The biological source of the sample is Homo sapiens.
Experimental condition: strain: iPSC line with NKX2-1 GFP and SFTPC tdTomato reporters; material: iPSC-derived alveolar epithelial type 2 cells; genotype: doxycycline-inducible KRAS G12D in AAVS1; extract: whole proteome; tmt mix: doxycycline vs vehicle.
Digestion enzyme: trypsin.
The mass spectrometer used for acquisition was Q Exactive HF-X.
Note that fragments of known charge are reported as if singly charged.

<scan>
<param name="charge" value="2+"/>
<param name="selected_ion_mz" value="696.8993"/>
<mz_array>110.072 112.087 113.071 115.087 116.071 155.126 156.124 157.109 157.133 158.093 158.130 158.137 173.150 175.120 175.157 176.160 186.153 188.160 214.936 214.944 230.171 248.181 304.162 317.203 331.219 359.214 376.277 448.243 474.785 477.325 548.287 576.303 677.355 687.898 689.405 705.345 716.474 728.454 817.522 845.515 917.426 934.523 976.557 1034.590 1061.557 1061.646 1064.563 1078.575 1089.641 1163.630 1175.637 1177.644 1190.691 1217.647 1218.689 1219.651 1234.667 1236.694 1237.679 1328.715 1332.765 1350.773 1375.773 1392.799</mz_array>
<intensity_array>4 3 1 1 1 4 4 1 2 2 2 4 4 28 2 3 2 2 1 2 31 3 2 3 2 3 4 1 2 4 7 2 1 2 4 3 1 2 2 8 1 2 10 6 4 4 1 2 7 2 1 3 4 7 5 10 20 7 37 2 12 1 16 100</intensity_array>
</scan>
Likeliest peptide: [TMT6plex]-EK[TMT6plex]EMLER (99%)
Mass error: -0.6 ppm | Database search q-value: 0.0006 | Protein match: Tyrosine-protein kinase BAZ1B (BAZ1B, Q9UIG0) | Protein positions: 567-573 | Organism: Homo sapiens | Precursor neutral mass: 1391.784 Da | Order not shown by the fragments: none
Interpreted peaks: 112.087 [immonium R-NH3]; 157.109 [y(1)-H2O]; 158.093 [y(1)-NH3]; 175.120 [y(1)]; 230.171 [tag ion]; 304.162 [y(2)]; 331.219 [a(1)]; 359.214 [b(1)]; 548.287 [y(4)]; 687.898 [precursor-H2O²⁺]; 716.474 [b(2)]; 817.522 [a(3)]; 845.515 [b(3)]; 976.557 [b(4)]; 1034.590 [y(6)]; 1061.646 [a(5)]; 1089.641 [b(5)]; 1190.691 [a(6)]; 1218.689 [b(6)]; 1392.799 [precursor]